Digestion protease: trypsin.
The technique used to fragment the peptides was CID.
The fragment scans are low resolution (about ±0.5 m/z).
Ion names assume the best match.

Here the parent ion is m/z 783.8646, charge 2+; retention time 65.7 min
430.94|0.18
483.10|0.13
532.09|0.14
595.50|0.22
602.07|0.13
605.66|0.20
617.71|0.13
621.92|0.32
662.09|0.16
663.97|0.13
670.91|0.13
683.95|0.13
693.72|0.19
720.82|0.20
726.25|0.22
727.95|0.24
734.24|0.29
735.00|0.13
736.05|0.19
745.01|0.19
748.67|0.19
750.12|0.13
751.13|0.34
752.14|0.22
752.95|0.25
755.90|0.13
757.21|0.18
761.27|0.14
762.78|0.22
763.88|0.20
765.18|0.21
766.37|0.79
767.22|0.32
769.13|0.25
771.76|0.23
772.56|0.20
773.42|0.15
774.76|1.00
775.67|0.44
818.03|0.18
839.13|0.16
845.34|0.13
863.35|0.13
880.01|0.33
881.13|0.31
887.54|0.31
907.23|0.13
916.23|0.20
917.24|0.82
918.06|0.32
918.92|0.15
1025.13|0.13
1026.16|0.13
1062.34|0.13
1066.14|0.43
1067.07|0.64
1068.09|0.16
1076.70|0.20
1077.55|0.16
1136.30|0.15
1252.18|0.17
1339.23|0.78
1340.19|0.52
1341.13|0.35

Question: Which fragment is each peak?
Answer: 621.92 y5; 751.13 y6 +E; 880.01 y7 +E; 1066.14 y8 +W; 1252.18 y9 +W; 1339.23 y10 +S; 734.24 y11++ +Q; 774.76 p-H2O++; 1340.19 y10 isotope

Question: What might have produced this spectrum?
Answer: VQSWWEENDVFK
Confidence: near certain

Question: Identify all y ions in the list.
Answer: y5, y6, y7, y8, y9, y10 and y11.

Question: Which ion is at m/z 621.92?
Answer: The ion y5 accounts for m/z 621.92: the last 5 residues (NDVFK), charge 1+.

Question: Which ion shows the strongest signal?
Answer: The annotation at m/z 774.76 is p-H2O++, which stands for the whole peptide after loss of water.